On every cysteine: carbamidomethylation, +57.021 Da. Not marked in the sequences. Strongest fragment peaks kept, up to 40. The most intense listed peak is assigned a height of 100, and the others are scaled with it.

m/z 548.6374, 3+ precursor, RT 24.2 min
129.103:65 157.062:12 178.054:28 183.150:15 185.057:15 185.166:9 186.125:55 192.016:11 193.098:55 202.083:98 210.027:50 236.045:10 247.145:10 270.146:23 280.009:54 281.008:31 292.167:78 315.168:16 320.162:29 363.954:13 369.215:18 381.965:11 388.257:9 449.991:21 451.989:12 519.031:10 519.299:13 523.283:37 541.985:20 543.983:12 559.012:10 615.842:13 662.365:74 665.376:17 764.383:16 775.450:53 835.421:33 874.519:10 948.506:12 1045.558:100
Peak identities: 388.257 y3, 519.299 y4, 764.383 y6, 835.421 y7, 948.506 y8, 1045.558 y9, 523.283 y9++, 615.842 y11++, 665.376 y12++, 202.083 b2, 315.168 b3, 129.103 y1-H2O, 185.057 b2-NH3
Candidates, best first:
1) SNIVGKPIANMMLQK | almost certain
Chemical formula: C71H126N20O20S2 | Calculated mass: 1642.8899 Da | Precursor mass error: +0.3 ppm | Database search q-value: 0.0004 | Taxon: Kuenenia stuttgartiensis

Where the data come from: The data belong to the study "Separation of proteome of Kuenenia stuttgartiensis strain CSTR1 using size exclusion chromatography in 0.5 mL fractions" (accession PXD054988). Species: Candidatus Kuenenia stuttgartensis. Peptides were produced with trypsin as the protease. The mass spectrometer used was Orbitrap Fusion, with HCD as the fragmentation method.